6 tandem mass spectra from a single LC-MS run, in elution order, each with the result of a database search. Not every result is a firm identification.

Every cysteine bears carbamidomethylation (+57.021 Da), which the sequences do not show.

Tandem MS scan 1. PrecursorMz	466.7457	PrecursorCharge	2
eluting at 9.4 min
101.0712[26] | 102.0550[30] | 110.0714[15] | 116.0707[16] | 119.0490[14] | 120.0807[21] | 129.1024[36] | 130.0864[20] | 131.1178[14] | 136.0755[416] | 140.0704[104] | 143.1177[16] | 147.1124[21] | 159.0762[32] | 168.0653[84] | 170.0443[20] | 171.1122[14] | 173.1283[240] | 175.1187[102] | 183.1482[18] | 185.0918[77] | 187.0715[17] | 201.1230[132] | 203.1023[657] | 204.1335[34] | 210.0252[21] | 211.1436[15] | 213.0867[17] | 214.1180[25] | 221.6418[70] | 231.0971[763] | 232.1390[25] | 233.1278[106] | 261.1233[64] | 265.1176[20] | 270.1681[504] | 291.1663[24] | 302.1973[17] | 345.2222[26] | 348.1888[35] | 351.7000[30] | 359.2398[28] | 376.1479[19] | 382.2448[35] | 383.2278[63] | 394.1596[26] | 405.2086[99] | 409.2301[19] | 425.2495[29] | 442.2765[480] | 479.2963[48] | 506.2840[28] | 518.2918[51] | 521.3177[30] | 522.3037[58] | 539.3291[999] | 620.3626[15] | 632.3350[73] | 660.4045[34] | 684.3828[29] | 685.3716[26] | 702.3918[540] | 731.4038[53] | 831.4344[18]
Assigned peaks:
- 175.1187: y1
- 232.1390: y2
- 345.2222: y3
- 442.2765: y4
- 221.6418: y4 2+
- 539.3291: y5
- 270.1681: y5 2+
- 702.3918: y6
- 351.7000: y6 2+
- 831.4344: y7
- 231.0971: b2
- 394.1596: b3
- 425.2495: y4-NH3
- 522.3037: y5-NH3
- 685.3716: y6-NH3
- 213.0867: b2-H2O
- 376.1479: b3-H2O
- 203.1023: a2
- 143.1177: LG-CO internal
- 171.1122: LG internal
- 183.1482: PL-CO internal
- 211.1436: PL internal
- 233.1278: YP-CO internal
- 261.1233: YP internal
- 102.0550: Imm-E
- 136.0755: Imm-Y
Hits:
1) TEYPPLGR [99%]
PTMs: none
Precursor error: +0.6 ppm
Termini: one end was not made by the enzyme

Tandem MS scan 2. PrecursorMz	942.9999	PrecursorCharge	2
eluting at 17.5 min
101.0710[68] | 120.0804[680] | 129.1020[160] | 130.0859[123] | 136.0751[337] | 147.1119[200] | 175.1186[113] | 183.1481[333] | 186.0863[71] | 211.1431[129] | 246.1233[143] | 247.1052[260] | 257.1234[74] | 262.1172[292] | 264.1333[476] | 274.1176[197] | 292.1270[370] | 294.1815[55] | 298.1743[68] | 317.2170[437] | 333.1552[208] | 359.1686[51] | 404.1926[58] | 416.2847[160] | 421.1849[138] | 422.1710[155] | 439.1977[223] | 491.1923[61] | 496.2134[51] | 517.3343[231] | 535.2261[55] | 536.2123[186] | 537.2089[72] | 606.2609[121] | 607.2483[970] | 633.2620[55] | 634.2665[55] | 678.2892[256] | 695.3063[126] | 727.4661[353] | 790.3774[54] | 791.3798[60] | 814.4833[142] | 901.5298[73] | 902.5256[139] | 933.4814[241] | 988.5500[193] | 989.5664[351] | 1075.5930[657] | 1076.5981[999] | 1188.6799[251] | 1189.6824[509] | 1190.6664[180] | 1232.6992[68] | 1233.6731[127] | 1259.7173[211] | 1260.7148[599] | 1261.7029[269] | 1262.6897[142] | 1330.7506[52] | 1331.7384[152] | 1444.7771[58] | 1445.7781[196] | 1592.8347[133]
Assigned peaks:
- 147.1119: y1
- 317.2170: y3
- 416.2847: y4
- 517.3343: y5
- 727.4661: y7
- 901.5298: y9
- 1075.5930: y11
- 1188.6799: y12
- 1259.7173: y13
- 1330.7506: y14
- 1444.7771: y15
- 292.1270: b2
- 439.1977: b3
- 695.3063: b6
- 129.1020: y1-H2O
- 130.0859: y1-NH3
- 274.1176: b2-H2O
- 421.1849: b3-H2O
- 422.1710: b3-NH3
- 535.2261: b4-H2O
- 536.2123: b4-NH3
- 606.2609: b5-H2O
- 607.2483: b5-NH3
- 678.2892: b6-NH3
- 790.3774: b7-H2O
- 101.0710: a1
- 264.1333: a2
- 933.4814: parent-NH3 2+
- 183.1481: PL-CO internal
- 186.0863: NA internal
- 211.1431: PL internal
- 257.1234: NAA internal
- 262.1172: FN internal
- 298.1743: SPL internal
- 333.1552: FNA internal
- 404.1926: FNAA internal
- 496.2134: YFNA internal
- 120.0804: Imm-F
- 136.0751: Imm-Y
- 791.3798: b7-H2O isotope
- 902.5256: y9 isotope
- 1076.5981: y11 isotope
- 1189.6824: y12 isotope
- 1260.7148: y13 isotope
- 1445.7781: y15 isotope
Hits:
1) QYFNAAISSSSPLTVGLK with an M+2 precursor [99%]
PTMs: none

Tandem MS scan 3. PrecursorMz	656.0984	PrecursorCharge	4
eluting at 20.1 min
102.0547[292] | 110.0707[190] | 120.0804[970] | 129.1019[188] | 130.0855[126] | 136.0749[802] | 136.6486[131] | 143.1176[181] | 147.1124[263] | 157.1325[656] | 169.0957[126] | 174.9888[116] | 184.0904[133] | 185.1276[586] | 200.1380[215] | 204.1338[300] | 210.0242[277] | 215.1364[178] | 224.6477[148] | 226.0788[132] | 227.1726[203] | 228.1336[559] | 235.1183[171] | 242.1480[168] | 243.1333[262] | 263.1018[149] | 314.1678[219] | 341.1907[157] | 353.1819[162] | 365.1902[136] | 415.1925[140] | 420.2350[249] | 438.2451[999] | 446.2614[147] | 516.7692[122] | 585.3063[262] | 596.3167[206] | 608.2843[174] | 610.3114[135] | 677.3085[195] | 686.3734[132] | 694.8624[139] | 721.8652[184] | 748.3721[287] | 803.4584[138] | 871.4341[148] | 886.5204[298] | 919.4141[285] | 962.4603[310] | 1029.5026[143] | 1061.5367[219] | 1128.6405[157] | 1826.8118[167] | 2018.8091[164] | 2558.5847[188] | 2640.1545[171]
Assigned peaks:
- 147.1124: y1
- 204.1338: y2
- 341.1907: y3
- 438.2451: y4
- 585.3063: y5
- 748.3721: y6
- 962.4603: y8
- 1061.5367: y9
- 228.1336: b2
- 694.8624: b13 2+
- 129.1019: y1-H2O
- 130.0855: y1-NH3
- 420.2350: y4-H2O
- 721.8652: b14-NH3 2+
- 200.1380: a2
- 235.1183: PH internal
- 242.1480: IGA internal
- 314.1678: VVD internal
- 365.1902: VHQ internal
- 102.0547: Imm-E
- 110.0707: Imm-H
- 120.0804: Imm-F
- 136.0749: Imm-Y
Hits:
1) LNENQGVVHQVIGAVVDVYFPHGK with an M+2 precursor [90%]
PTMs: none
Species: Dictyostelium discoideum

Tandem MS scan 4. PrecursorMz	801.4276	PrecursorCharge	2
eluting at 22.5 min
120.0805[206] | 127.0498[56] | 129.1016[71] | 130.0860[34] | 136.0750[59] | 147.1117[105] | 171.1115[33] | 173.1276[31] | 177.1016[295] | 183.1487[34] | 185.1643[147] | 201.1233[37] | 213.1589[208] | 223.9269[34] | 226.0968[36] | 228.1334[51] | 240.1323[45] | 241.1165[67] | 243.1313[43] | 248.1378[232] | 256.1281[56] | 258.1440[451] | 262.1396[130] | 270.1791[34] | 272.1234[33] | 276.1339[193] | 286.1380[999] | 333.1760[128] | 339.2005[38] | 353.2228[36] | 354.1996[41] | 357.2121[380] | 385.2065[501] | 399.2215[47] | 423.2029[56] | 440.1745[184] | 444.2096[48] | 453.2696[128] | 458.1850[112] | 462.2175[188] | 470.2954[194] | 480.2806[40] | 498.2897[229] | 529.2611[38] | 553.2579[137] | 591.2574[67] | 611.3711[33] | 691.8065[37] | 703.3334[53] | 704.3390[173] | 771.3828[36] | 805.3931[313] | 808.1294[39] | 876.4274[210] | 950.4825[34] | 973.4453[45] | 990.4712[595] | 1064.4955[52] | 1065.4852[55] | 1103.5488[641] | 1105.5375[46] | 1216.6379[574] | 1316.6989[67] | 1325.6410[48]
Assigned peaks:
- 147.1117: y1
- 262.1396: y2
- 333.1760: y3
- 462.2175: y4
- 591.2574: y5
- 704.3390: y6
- 805.3931: y7
- 876.4274: y8
- 990.4712: y9
- 1103.5488: y10
- 1216.6379: y11
- 286.1380: b3
- 385.2065: b4
- 498.2897: b5
- 611.3711: b6
- 129.1016: y1-H2O
- 130.0860: y1-NH3
- 444.2096: y4-H2O
- 973.4453: y9-NH3
- 480.2806: b5-H2O
- 258.1440: a3
- 357.2121: a4
- 470.2954: a5
- 171.1115: GL internal
- 185.1643: LV-CO internal
- 213.1589: LV internal
- 228.1334: LN internal
- 243.1313: LE internal
- 270.1791: GLV internal
Hits:
1) N[+0.9840]GLVLLNATLEEADK with an M+1 precursor [90%]
PTMs: deamidation on N1
Species: Dictyostelium discoideum

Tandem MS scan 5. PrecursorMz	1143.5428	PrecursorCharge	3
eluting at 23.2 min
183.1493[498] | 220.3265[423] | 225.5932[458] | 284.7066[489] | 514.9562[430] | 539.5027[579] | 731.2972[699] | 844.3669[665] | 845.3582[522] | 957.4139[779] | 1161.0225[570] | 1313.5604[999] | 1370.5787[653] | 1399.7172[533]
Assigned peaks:
- 957.4139: y8
- 1313.5604: y12
- 731.2972: b6
- 844.3669: b7
Hits:
1) SYDDHLLIVGDAAGFIDPLTGEGIQYAM[+15.9949]EGSR with an M+2 precursor [60%]
2) something else [40%]

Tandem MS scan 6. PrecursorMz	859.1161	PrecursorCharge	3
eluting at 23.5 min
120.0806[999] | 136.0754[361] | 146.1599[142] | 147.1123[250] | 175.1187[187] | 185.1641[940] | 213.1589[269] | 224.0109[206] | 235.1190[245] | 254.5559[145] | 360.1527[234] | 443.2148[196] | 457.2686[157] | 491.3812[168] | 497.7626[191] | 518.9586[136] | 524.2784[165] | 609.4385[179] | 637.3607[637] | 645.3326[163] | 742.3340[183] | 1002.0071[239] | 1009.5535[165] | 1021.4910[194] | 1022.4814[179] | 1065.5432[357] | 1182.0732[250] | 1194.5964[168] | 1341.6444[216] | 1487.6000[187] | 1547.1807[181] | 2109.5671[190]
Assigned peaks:
- 175.1187: y1
- 524.2784: y4
- 637.3607: y5
- 1065.5432: y9
- 1194.5964: y10
- 1341.6444: y11
- 1002.0071: y17 2+
- 213.1589: b2
- 457.2686: b4
- 185.1641: a2
- 235.1190: PH internal
- 360.1527: PFD internal
- 120.0806: Imm-F
- 136.0754: Imm-Y
Hits:
1) LVPFDPHLSNLFEGEEILYSVR with an M+1 precursor [90%]
PTMs: none

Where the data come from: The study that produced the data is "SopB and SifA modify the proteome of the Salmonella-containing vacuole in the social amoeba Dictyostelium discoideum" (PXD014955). Organisms in this study: Dictyostelium discoideum and Salmonella enterica subsp. enterica serovar Typhimurium str. 14028S. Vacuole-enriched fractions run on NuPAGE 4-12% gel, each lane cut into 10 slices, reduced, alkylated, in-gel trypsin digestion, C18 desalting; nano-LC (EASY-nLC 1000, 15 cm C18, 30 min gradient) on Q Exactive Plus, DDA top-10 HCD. Sample conditions: fraction: gel slice 5. Proteins were cut into peptides with trypsin. Fragmentation by HCD.